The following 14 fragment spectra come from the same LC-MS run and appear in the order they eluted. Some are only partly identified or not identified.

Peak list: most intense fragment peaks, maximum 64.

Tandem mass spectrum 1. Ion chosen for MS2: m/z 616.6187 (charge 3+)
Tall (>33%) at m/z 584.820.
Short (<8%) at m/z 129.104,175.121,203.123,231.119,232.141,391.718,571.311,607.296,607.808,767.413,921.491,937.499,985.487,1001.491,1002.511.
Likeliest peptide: GRKEEVGDGGQETVDGGGT, possible, 60%
Precursor neutral mass: 1846.834 Da
Fragment annotation: b10 985.49

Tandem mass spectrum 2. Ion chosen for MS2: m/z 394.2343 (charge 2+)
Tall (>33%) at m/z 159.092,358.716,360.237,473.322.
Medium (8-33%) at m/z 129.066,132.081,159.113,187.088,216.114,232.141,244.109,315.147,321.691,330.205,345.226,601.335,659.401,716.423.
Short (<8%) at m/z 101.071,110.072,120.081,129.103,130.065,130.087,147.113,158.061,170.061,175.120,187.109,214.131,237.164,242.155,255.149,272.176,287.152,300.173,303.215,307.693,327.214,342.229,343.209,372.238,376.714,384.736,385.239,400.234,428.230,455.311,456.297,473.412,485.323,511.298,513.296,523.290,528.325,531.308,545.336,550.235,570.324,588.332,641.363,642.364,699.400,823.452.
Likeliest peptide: AGWLGRK, confident, 99%
Monoisotopic mass: 786.4501 Da
Precursor neutral mass: 786.454 Da
Fragment annotation: a2 101.07 | b2 129.07 | y1-H2O 129.10 | y1-NH3 130.09 | y1 147.11 | immonium W 159.09 | internal GR 214.13 | internal GW-CO 216.11 | y4²⁺ 237.16 | internal GW 244.11 | internal WL-CO 272.18 | a3 287.15 | internal WL 300.17 | y2 303.22 | b3 315.15 | y5-NH3²⁺ 321.69 | internal LGR 327.21 | y5²⁺ 330.21 | y3-H2O 342.23 | y3-NH3 343.21 | y6²⁺ 358.72 | y3 360.24 | a4 400.23 | b4 428.23 | y4-H2O 455.31 | y4-NH3 456.30 | y4 473.32 | internal WLGR 513.30 | y5 659.40 | y6-NH3 699.40 | y6 716.42

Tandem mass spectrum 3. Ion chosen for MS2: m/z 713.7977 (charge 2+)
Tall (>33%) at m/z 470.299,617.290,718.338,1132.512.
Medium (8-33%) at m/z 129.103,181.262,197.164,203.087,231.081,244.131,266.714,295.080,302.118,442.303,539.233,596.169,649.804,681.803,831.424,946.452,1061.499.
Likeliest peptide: M[+15.9949]M[+15.9949]ADDLTPEESR, probable, 90%
Monoisotopic mass: 1425.5752 Da
Precursor neutral mass: 1425.581 Da
Fragment annotation: b2-CH4SO 231.08 | b2 295.08 | b3-CH4SO 302.12 | b5 596.17 | y5 617.29 | y6 718.34 | y7 831.42 | y8 946.45 | y10 1132.51

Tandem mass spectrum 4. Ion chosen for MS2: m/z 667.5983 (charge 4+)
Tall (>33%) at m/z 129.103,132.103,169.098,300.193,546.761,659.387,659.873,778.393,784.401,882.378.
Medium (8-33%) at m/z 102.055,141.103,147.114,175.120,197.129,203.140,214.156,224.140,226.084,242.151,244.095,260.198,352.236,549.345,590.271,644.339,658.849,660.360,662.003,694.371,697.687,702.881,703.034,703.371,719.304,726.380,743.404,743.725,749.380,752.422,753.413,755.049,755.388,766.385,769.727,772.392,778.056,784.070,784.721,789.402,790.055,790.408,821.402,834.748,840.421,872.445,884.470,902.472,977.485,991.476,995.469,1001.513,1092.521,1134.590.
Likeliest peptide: QLKPVPAENRGDVVKSDSGESSSPAL, probable, 90%
Monoisotopic mass: 2666.3511 Da
Precursor neutral mass: 2666.364 Da
Fragment annotation: immonium E 102.06 | y1 132.10 | y2 203.14 | a2 214.16 | b2-H2O 224.14 | b2 242.15 | y3 300.19 | b3-H2O 352.24 | b5-NH3 549.35 | b13-NH3²⁺ 694.37 | b13²⁺ 702.88 | b20³⁺ 703.03 | b14²⁺ 752.42 | y22-NH3²⁺ 1092.52

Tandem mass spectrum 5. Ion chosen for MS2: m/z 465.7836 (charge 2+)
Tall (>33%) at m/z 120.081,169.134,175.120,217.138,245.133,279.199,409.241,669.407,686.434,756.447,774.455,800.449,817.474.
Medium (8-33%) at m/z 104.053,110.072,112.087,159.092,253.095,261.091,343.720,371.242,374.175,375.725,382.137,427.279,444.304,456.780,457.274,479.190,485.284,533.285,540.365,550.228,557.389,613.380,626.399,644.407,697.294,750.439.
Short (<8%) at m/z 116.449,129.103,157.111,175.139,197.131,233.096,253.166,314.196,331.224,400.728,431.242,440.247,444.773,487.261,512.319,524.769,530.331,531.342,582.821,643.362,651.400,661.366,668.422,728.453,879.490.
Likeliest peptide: IMELLRR, confident, 99%
Monoisotopic mass: 929.5481 Da
Precursor neutral mass: 929.553 Da
Fragment annotation: immonium M 104.05 | immonium R-NH3 112.09 | y1-H2O 157.11 | y1 175.12 | a2 217.14 | internal ME-CO 233.10 | b2 245.13 | internal ME 261.09 | y4²⁺ 279.20 | y2-NH3 314.20 | y2 331.22 | y5²⁺ 343.72 | b3 374.18 | y6-NH3²⁺ 400.73 | y6²⁺ 409.24 | y3-NH3 427.28 | y3 444.30 | precursor-H2O²⁺ 456.78 | precursor-NH3²⁺ 457.27 | b4 487.26 | internal ELLR 512.32 | y4-NH3 540.37 | y4 557.39 | y5-H2O 668.42 | y5-NH3 669.41 | y5 686.43 | a6 728.45 | b6 756.45 | y6-NH3 800.45 | y6 817.47
Looks chimeric with: DHEPAFVWEHKNPVR [z=4] - b2 253.10 | y3 371.24 | b3 382.14 | b4 479.19 | y4 485.28 | b5 550.23 | y5 613.38 | b6 697.29 | y6 750.44

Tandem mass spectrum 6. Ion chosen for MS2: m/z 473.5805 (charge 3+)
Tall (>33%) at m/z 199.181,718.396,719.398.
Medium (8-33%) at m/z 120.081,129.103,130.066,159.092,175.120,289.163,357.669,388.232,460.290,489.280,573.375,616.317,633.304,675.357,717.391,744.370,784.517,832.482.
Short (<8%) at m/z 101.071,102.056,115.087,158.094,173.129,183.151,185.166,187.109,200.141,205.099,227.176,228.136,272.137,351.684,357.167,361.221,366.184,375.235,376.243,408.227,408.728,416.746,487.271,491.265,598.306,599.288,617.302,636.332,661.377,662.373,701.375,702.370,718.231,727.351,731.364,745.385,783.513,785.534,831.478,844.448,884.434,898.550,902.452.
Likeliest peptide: KMNLEQWTVGGR, confident, 99%
Monoisotopic mass: 1417.7136 Da
Precursor neutral mass: 1417.720 Da
Fragment annotation: immonium Q 101.07 | immonium E 102.06 | y1-NH3 158.09 | immonium W 159.09 | y1 175.12 | y3-NH3 272.14 | y3 289.16 | y4 388.23 | b4 487.27 | y5 489.28 | b5-H2O 598.31 | b5-NH3 599.29 | b5 616.32 | y6 675.36 | b6-NH3 727.35 | b6 744.37

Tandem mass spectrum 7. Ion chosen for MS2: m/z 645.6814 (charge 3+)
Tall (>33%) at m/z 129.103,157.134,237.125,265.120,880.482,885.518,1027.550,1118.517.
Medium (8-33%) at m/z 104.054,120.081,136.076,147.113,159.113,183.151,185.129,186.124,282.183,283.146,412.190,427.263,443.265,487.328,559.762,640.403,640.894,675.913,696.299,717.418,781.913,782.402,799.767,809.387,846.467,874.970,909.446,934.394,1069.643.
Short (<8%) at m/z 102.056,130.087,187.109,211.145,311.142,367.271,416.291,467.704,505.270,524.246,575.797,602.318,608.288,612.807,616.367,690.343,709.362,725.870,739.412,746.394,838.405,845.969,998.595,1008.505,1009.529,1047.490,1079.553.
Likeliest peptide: SVGKLAALEEKLGDDYAR, probable, 90%
Monoisotopic mass: 1934.0109 Da
Precursor neutral mass: 1934.022 Da
Fragment annotation: immonium E 102.06 | immonium Y 136.08 | a2 159.11 | b2 187.11 | y5-H2O²⁺ 311.14 | y4 524.25 | y12²⁺ 690.34 | y6 696.30 | y13²⁺ 725.87 | y14²⁺ 782.40 | y7 809.39 | y15²⁺ 846.47 | y16²⁺ 874.97
Looks chimeric with: TYFYTEAGIVK [z=2] - y1 147.11 | b2 265.12 | b3 412.19 | y4 416.29 | y5 487.33 | y6 616.37 | y7 717.42 | y8 880.48 | y9 1027.55

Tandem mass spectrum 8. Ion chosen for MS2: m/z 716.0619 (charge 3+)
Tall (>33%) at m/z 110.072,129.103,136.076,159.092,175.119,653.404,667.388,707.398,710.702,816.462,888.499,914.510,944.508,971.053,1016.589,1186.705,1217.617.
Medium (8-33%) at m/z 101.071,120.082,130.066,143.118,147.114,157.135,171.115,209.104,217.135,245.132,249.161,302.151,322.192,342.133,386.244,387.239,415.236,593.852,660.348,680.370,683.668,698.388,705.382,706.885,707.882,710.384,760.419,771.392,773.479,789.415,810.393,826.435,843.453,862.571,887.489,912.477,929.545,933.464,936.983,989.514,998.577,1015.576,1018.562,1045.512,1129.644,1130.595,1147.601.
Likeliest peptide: KSGIPAVYLSWTQPEDVKK, probable, 90%
Monoisotopic mass: 2145.1470 Da
Precursor neutral mass: 2145.164 Da
Fragment annotation: immonium Q 101.07 | y1-H2O 129.10 | immonium Y 136.08 | y1 147.11 | immonium W 159.09 | internal PED 342.13 | b4 386.24 | b7 653.40 | y6-NH3 698.39 | b13-H2O²⁺ 707.40 | b13-NH3²⁺ 707.88 | precursor-NH3³⁺ 710.38 | b8 816.46 | y7-NH3 826.44 | y7 843.45 | b9 929.55 | y8 944.51 | b10-H2O 998.58 | b10 1016.59 | y9 1130.60 | y10 1217.62

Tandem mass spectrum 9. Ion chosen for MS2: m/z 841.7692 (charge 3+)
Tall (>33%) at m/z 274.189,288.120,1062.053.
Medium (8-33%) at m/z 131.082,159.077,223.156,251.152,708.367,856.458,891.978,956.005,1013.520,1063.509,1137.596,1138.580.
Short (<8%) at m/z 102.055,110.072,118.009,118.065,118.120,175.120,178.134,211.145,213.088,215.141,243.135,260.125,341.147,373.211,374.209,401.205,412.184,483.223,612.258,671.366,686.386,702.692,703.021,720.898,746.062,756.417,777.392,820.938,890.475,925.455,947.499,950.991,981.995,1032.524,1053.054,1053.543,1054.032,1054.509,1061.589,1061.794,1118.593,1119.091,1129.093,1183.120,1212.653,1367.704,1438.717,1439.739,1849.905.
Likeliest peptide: SAELPDQAAEAVQEEIRPISDVR, confident, 99%
Monoisotopic mass: 2522.2613 Da
Precursor neutral mass: 2522.286 Da
Fragment annotation: immonium E 102.06 | a2 131.08 | b2 159.08 | y1 175.12 | internal LP 211.15 | internal PD 213.09 | internal EL-CO 215.14 | internal EL 243.14 | a3 260.13 | y2 274.19 | b3 288.12 | internal PDQ 341.15 | a4 373.21 | b4 401.21 | internal PDQA 412.18 | internal PDQAA 483.22 | y11²⁺ 671.37 | y6 686.39 | y12²⁺ 720.90 | y20³⁺ 746.06 | y13²⁺ 756.42 | y14²⁺ 820.94 | y15²⁺ 856.46 | y16²⁺ 891.98 | y17-NH3²⁺ 947.50 | y17²⁺ 956.01 | y18²⁺ 1013.52 | y19²⁺ 1062.05 | y20²⁺ 1118.59 | y20²⁺ iso1 1119.09 | y21²⁺ 1183.12

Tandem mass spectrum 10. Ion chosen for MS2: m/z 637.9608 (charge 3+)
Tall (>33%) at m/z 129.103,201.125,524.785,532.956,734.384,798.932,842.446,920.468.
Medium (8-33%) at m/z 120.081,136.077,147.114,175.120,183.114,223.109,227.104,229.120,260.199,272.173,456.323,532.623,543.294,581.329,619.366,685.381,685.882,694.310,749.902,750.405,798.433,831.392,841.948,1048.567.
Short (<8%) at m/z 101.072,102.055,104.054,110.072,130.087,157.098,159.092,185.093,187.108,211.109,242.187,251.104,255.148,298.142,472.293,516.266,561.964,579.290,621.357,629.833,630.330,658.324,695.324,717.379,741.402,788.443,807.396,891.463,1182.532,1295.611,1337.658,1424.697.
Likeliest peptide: SYAASHLDEMLDQFER, probable, 90%
Monoisotopic mass: 1910.8469 Da
Precursor neutral mass: 1910.861 Da
Fragment annotation: immonium Q 101.07 | immonium E 102.06 | immonium M 104.05 | immonium H 110.07 | immonium F 120.08 | immonium Y 136.08 | y1 175.12 | a2 223.11 | b2 251.10 | y4 579.29 | y5 694.31 | y6 807.40 | y14²⁺ 831.39 | y9 1182.53 | y10 1295.61
Looks chimeric with: DLKWDFSIPR [z=2] - b2 229.12 | y2 272.17 | y4 472.29 | b4 543.29 | b5 658.32 | y6 734.38 | y7 920.47 | y8 1048.57

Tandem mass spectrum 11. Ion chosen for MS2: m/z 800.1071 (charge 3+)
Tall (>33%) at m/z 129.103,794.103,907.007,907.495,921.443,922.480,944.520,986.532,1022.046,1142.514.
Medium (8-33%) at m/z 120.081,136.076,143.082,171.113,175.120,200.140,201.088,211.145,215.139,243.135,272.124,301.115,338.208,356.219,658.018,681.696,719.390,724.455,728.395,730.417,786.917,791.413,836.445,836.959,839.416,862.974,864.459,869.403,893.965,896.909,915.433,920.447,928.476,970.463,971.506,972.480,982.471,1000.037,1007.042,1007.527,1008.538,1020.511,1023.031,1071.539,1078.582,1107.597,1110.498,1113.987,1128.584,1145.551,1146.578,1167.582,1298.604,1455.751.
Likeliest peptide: ELLAKGDVDTINEAVERVALSR, probable, 90%
Monoisotopic mass: 2397.2864 Da
Precursor neutral mass: 2397.299 Da
Fragment annotation: y1 175.12 | a2 215.14 | b2 243.14 | internal GDV 272.12 | b3-H2O 338.21 | b3 356.22 | y19³⁺ 681.70 | y20³⁺ 719.39 | y14²⁺ 786.92 | precursor-H2O³⁺ 794.10 | y15²⁺ 836.45 | y16²⁺ 893.97 | y17²⁺ 922.48 | y18²⁺ 986.53 | y19²⁺ 1022.05 | y20²⁺ 1078.58

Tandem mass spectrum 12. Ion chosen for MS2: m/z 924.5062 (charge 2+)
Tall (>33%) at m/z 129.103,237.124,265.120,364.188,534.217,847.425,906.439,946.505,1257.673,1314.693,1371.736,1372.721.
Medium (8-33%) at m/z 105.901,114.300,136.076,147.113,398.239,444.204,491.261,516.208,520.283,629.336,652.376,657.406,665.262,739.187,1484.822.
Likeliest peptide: TYVLGGPTLVQDISGATR, probable, 90%
Monoisotopic mass: 1846.9789 Da
Precursor neutral mass: 1846.998 Da
Fragment annotation: immonium Y 136.08 | a2 237.12 | b2 265.12 | b3 364.19 | y5 491.26 | y12²⁺ 629.34 | y8 847.43 | y9 946.51 | y12 1257.67 | y13 1314.69 | y14 1371.74 | y15 1484.82

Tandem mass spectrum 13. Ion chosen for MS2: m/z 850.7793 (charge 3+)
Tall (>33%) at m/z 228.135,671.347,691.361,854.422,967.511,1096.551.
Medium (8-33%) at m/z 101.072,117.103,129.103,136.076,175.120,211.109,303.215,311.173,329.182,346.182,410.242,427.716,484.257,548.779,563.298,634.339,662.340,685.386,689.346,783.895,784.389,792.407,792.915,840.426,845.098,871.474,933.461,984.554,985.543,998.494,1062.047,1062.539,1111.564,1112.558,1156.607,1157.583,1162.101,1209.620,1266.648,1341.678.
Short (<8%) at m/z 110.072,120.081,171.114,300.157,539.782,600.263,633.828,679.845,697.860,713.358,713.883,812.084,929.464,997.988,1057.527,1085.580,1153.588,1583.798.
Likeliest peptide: VQTVKEWLGDQGLEIYGAMEKR, confident, 99%
Monoisotopic mass: 2549.2948 Da
Precursor neutral mass: 2549.316 Da
Fragment annotation: immonium Q 101.07 | immonium Y 136.08 | internal LG 171.11 | y1 175.12 | b2-NH3 211.11 | b2 228.14 | internal GLE 300.16 | y2 303.22 | b3-H2O 311.17 | b3 329.18 | y6²⁺ 346.18 | b4-H2O 410.24 | y7²⁺ 427.72 | y8²⁺ 484.26 | y9-H2O²⁺ 539.78 | y9²⁺ 548.78 | y4 563.30 | y11²⁺ 633.83 | y5 634.34 | b12-H2O²⁺ 662.34 | b12²⁺ 671.35 | b6 685.39 | y12-NH3²⁺ 689.35 | y6 691.36 | y12²⁺ 697.86 | y14²⁺ 783.90 | b14²⁺ 792.41 | b14²⁺ iso1 792.92 | y15²⁺ 840.43 | precursor-NH3³⁺ 845.10 | y7 854.42 | b7 871.47 | y16²⁺ 933.46 | y8 967.51 | b8 984.55 | y17²⁺ 997.99 | y17²⁺ iso1 998.49 | y18²⁺ 1062.05 | y9 1096.55 | y19²⁺ 1111.56 | y20-NH3²⁺ 1153.59 | b10 1156.61 | y20²⁺ 1162.10 | y10 1209.62 | y11 1266.65 | b12 1341.68 | b14 1583.80

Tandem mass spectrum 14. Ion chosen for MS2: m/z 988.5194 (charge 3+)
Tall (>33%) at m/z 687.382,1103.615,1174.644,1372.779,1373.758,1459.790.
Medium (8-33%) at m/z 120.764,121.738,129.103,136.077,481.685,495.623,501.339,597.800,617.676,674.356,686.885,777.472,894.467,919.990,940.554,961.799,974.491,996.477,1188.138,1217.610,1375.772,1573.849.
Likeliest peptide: GKNAFYDAQGPLELSPTAYYYIAGLLK, probable, 90%
Monoisotopic mass: 2962.5117 Da
Precursor neutral mass: 2962.536 Da
Fragment annotation: y1-H2O 129.10 | immonium Y 136.08 | y5 501.34 | y12²⁺ 686.89 | y7 777.47 | y8 940.55 | y9 1103.62 | y10 1174.64 | y13 1459.79

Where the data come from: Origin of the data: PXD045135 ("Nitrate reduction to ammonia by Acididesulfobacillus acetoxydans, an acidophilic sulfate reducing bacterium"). The origin of the sample is Acididesulfobacillus acetoxydans. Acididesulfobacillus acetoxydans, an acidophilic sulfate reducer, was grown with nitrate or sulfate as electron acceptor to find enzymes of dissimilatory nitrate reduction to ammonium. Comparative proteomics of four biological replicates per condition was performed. Protein digestion was performed with trypsin. Mass spectrometer Orbitrap Exploris 480, fragmentation HCD.